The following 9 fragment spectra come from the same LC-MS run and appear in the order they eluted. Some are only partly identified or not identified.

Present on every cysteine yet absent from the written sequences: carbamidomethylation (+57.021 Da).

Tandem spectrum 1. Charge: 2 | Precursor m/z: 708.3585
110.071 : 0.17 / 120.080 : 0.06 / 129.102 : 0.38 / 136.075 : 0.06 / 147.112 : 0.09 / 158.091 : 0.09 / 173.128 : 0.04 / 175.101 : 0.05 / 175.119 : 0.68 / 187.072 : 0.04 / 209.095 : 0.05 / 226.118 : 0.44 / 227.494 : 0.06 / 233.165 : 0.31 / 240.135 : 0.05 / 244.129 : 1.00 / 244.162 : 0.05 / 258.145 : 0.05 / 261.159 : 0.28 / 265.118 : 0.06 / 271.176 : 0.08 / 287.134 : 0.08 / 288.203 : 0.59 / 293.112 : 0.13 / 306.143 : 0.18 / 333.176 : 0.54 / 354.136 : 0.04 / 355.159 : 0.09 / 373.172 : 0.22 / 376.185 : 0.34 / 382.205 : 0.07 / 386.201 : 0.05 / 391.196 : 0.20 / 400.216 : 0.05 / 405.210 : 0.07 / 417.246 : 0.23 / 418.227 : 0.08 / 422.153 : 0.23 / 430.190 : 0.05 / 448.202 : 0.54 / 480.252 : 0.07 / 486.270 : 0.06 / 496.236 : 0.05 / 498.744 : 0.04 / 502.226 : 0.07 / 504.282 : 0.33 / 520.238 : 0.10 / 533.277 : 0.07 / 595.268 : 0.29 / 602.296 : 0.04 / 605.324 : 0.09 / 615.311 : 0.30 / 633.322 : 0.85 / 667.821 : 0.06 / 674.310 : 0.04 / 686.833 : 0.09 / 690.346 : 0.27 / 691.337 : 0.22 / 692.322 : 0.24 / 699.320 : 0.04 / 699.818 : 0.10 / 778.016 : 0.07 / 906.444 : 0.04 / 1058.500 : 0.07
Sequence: no peptide assigned

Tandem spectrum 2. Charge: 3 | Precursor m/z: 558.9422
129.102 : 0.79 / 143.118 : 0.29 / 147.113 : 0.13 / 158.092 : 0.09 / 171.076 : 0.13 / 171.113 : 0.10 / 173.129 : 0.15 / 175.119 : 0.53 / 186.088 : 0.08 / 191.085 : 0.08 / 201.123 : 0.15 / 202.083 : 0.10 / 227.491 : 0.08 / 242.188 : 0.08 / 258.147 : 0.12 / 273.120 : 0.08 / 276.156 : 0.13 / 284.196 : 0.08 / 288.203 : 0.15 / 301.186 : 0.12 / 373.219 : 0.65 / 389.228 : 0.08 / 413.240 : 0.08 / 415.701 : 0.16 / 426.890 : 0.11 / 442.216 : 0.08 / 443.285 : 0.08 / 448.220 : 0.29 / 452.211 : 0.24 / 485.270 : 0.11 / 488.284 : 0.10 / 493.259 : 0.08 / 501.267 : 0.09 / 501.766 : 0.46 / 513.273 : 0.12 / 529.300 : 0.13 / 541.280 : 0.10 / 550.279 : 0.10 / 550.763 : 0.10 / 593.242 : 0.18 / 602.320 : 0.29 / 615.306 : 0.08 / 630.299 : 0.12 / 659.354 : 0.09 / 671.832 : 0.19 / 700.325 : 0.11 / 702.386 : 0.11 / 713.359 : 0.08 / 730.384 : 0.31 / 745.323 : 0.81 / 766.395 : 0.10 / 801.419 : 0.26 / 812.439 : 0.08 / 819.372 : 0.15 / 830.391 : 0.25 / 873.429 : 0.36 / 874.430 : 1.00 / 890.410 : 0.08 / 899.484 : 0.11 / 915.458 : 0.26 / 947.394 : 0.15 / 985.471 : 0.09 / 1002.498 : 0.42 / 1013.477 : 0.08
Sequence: KTEAVQQACNQELR [fairly high, 90%]
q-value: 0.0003
Peak identities:
  158.092 y1-NH3
  175.119 y1
  288.203 y2
  529.300 b5
  659.354 y5
  819.372 y6
  890.410 y7
Likely interfering peptide: NFRPDDPTR/2 at m/z 559.27, with y3 373.219, b5 630.299, y6 700.325, b6 745.323

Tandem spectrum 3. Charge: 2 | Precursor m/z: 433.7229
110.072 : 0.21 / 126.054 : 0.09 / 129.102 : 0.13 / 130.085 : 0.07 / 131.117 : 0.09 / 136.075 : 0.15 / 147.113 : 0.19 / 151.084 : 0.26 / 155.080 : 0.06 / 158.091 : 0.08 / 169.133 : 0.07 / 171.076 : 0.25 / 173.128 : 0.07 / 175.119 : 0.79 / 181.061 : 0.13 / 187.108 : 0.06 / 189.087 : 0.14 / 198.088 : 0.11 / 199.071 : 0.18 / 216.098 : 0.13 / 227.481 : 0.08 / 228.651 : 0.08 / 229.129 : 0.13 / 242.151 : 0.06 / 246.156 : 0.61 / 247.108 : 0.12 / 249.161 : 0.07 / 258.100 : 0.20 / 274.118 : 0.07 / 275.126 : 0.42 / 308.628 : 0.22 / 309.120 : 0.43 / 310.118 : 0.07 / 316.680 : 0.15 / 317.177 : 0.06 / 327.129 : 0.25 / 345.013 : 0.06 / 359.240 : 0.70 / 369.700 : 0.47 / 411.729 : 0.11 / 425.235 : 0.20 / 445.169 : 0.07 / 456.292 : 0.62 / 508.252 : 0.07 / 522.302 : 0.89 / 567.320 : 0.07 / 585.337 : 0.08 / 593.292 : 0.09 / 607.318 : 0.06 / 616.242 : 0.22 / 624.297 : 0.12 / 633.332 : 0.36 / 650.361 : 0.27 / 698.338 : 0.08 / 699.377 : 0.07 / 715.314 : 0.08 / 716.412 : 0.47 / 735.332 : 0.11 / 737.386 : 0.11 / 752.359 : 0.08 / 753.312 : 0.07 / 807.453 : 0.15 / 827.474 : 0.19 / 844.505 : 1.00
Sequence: ESQYLAR [high, 99%]
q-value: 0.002
Peak identities:
  136.075 imm. Y
  158.091 y1-NH3
  175.119 y1
  189.087 a2
  199.071 b2-H2O
  229.129 y2-NH3
  246.156 y2
  327.129 b3-H2O
  359.240 y3
  522.302 y4
  633.332 y5-NH3
  650.361 y5
  737.386 y6
Likely interfering peptide: HHPEDVEPALR/3 at m/z 433.89, with b2 275.126, y4 456.292, y5 585.337, b5 616.242, b6 715.314

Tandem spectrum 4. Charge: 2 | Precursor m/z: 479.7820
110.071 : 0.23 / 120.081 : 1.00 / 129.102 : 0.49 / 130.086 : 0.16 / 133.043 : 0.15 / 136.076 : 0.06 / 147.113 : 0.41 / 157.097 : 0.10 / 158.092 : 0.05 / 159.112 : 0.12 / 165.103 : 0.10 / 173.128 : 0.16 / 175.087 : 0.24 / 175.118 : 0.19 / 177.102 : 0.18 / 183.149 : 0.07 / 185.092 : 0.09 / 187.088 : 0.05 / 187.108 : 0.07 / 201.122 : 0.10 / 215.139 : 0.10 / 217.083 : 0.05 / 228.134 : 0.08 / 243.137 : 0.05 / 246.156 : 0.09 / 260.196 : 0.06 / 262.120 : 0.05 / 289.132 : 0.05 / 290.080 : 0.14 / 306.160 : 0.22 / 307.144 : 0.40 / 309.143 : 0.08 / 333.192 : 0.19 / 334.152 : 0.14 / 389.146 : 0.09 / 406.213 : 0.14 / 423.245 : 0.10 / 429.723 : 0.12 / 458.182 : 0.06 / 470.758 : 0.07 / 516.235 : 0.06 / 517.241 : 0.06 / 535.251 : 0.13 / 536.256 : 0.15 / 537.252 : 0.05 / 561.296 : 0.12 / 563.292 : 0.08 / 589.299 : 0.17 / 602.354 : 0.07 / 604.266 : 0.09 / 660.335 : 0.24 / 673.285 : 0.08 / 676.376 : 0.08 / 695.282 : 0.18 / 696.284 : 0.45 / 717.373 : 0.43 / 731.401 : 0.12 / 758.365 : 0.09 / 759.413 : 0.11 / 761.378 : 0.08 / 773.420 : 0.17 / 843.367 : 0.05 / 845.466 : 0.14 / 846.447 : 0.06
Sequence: KLDPSGTLK [fairly high, 90%]
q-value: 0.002
Peak identities:
  129.102 y1-H2O
  130.086 y1-NH3
  147.113 y1
  201.122 y4-NH3^2
  260.196 y2
  602.354 y6
  717.373 y7

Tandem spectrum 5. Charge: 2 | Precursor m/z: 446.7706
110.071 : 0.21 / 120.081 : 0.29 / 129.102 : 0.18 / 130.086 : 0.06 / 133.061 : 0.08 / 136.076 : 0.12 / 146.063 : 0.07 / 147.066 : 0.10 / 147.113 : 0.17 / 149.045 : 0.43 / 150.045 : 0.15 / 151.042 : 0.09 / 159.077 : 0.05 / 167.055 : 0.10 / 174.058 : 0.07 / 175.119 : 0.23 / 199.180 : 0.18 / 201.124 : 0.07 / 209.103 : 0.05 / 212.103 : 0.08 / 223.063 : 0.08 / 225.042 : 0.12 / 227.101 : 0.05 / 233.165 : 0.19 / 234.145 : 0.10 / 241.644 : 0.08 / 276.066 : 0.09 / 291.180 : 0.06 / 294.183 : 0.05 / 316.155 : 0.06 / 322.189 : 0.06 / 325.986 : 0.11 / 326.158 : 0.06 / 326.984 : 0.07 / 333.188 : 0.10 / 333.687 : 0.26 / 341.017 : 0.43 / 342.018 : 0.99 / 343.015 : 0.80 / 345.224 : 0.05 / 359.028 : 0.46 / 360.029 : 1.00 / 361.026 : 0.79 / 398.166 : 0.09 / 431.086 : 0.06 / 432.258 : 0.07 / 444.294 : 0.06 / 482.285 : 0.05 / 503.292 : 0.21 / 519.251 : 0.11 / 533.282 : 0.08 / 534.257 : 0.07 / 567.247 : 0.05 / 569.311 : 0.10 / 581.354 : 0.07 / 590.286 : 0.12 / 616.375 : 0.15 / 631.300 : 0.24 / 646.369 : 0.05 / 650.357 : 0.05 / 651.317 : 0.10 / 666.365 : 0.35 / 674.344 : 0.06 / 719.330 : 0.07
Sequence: LLPSHLGR [fairly high, 90%]
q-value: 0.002
Peak identities:
  110.071 imm. H
  175.119 y1
  199.180 a2
  241.644 y4^2
  333.687 y6^2
  345.224 y3
  482.285 y4
  569.311 y5
  666.365 y6

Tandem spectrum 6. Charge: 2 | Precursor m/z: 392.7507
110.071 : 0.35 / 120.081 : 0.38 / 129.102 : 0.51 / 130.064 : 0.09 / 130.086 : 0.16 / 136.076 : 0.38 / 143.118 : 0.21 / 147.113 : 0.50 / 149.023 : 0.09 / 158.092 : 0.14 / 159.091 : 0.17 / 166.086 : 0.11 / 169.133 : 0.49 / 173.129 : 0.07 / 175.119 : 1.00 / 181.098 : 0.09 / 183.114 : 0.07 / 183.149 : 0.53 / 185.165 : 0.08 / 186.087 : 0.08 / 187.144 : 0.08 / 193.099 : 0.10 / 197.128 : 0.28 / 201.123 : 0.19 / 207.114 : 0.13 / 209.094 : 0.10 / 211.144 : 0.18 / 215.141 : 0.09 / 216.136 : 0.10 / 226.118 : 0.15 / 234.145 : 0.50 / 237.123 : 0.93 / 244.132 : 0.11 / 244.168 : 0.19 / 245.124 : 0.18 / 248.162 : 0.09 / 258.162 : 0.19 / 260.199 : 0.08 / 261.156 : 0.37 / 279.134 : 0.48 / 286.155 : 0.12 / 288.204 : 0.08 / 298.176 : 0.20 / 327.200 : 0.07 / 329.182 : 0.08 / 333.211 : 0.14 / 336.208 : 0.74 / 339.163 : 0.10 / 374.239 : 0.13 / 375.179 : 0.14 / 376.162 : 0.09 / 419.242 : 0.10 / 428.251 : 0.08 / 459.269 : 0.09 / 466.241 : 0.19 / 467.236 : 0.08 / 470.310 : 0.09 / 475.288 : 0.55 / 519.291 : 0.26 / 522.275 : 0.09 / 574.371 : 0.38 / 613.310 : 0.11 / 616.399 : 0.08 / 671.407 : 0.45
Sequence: unidentified

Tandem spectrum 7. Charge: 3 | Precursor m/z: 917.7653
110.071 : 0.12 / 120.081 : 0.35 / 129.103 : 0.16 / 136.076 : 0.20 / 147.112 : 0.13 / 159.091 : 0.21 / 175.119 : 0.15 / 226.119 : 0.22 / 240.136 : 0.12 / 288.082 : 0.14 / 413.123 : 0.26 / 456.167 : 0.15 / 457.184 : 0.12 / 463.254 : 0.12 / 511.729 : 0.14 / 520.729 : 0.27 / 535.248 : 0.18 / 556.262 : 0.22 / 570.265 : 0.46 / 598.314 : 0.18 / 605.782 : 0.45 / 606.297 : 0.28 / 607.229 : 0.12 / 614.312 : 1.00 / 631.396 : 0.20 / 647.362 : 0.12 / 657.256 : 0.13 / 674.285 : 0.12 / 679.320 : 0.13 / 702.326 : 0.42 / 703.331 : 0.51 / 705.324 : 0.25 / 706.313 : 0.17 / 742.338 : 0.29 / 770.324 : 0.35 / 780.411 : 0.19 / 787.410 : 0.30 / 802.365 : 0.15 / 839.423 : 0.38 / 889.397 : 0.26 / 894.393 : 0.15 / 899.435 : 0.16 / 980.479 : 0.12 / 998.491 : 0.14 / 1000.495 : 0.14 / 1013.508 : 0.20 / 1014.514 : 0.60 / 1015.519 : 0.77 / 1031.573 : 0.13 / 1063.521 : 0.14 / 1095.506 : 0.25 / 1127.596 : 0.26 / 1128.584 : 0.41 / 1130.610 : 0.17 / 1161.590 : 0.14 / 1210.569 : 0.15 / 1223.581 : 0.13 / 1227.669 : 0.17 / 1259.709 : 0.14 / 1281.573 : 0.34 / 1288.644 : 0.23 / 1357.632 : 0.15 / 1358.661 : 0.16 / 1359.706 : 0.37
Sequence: YGGHSSHVTNVAFLWDDSMALTTGGK [fairly high, 90%]
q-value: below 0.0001
Peak identities:
  110.071 imm. H
  120.081 imm. F
  129.103 y1-H2O
  136.076 imm. Y
  147.112 y1
  159.091 imm. W
  463.254 y5
  511.729 b10-H2O^2
  520.729 b10^2
  570.265 b11^2
  605.782 b12^2
  647.362 y7
  679.320 b13^2
  980.479 y10
  1013.508 y19^2
  1095.506 y11
  1210.569 b12
  1281.573 y12
  1357.632 b13

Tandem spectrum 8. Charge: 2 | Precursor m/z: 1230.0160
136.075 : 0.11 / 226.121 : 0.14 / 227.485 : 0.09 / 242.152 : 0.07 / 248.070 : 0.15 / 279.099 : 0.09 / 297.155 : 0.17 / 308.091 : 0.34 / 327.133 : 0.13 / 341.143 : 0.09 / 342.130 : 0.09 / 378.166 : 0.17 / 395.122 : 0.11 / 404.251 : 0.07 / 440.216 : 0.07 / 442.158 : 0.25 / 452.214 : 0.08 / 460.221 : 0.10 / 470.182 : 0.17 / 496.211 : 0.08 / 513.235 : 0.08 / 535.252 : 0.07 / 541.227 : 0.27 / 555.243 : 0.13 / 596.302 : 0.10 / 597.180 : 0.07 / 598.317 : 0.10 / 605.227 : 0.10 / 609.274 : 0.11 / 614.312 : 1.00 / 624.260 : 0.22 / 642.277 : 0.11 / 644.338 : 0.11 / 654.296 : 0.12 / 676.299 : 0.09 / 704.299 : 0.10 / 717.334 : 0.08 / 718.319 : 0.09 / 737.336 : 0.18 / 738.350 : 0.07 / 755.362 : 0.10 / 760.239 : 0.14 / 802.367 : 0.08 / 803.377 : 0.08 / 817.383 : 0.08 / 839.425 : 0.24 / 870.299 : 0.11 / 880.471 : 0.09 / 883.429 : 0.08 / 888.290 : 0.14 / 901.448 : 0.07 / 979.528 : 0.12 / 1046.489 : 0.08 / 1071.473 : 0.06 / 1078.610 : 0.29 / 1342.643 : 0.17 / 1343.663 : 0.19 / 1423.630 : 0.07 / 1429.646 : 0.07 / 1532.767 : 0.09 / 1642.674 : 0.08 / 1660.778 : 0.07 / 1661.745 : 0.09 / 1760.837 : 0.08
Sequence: VYDYYLPDEQATIQYSDSCE [fairly high, 90%]
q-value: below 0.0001
Peak identities:
  136.075 imm. Y
  308.091 y2
  342.130 internal-PDE
  378.166 b3
  395.122 y3
  440.216 internal-YYL
  442.158 internal-YDY
  513.235 a4
  541.227 b4
  555.243 internal-DYYL
  597.180 y5
  605.227 internal-YDYY
  676.299 a5
  704.299 b5
  760.239 y6
  817.383 b6
  870.299 y7-H2O
  888.290 y7
  1642.674 y14

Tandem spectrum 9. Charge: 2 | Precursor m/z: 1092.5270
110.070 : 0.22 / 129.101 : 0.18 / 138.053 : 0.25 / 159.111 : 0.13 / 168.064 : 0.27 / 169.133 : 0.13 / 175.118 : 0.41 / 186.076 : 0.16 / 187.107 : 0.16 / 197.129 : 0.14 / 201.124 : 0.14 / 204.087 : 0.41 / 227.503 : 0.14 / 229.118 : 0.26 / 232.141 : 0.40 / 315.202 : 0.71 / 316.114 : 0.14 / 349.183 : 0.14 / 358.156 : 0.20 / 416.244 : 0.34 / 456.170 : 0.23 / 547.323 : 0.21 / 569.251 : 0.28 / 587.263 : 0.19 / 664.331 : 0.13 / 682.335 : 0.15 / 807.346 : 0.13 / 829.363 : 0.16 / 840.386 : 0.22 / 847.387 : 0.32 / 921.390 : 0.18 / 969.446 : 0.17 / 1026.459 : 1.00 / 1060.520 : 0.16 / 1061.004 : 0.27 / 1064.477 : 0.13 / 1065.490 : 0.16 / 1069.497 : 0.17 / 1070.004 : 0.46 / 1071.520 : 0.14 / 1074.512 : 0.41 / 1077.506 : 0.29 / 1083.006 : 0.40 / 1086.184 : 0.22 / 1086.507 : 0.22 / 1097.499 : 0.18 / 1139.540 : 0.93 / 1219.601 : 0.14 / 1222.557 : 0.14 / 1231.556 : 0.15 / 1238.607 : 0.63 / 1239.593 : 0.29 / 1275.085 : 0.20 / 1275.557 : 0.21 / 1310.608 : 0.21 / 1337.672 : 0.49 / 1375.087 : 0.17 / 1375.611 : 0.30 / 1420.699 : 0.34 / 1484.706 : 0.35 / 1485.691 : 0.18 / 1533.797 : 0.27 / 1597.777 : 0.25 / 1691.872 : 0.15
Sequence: IDEAGTLM[+15.9949]VVLGECTYTPAK [high, 99%]
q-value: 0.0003
Peak identities:
  129.101 y1-H2O
  201.124 a2
  229.118 b2
  315.202 y3
  316.114 internal-DEA
  358.156 b3
  416.244 y4
  569.251 b6-H2O
  587.263 b6
  682.335 b7-H2O
  829.363 b8-H2O
  840.386 y7
  847.387 b8
  969.446 y8
  1026.459 y9
  1139.540 y10
  1238.607 y11
  1337.672 y12
  1484.706 y13
  1533.797 y14-CH4SO
  1597.777 y14
  1691.872 y16-CH4SO

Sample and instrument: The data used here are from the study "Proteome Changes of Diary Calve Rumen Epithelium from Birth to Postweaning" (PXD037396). Sample: Bos taurus. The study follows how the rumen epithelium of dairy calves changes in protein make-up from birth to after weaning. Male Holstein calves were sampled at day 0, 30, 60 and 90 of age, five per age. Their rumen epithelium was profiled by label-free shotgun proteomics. The protease here was trypsin. MS2 spectra: HCD, acquired on Q Exactive HF.